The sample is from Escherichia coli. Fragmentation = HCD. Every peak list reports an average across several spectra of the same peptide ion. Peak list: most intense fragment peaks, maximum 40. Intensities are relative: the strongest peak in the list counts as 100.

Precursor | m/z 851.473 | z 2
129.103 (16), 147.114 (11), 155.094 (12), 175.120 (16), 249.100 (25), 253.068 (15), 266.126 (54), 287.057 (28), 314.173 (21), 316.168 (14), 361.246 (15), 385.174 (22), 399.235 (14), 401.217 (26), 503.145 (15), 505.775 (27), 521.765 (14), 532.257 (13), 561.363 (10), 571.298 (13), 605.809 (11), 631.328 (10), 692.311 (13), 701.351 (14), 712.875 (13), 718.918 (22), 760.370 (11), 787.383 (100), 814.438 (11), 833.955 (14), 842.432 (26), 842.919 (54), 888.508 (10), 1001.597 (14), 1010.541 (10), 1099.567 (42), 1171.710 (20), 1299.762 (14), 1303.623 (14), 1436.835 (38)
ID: HQHQAVLNNVSLTLK, 99%
Chemical formula: C74H124N24O22; Theoretical neutral mass: 1700.9322 Da; Protein match: Nickel import ATP-binding protein NikE (nikE, P33594); Species: Escherichia coli; Order not shown by the fragments: H1-Q2, A5-V6, S11-L12, T13-L14
Fragment ions:
147.114 y1+
361.246 y3+
561.363 y5+
888.508 y8+
1001.597 y9+
1171.710 y11+
1299.762 y12+
1436.835 y13+
718.918 y13++
266.126 b2+
701.351 b6+
814.438 b7+
521.765 b9++
571.298 b10++
129.103 y1-H2O+
249.100 b2-NH3+
385.174 b3-H2O+
605.809 b11-H2O++
712.875 b13-H2O++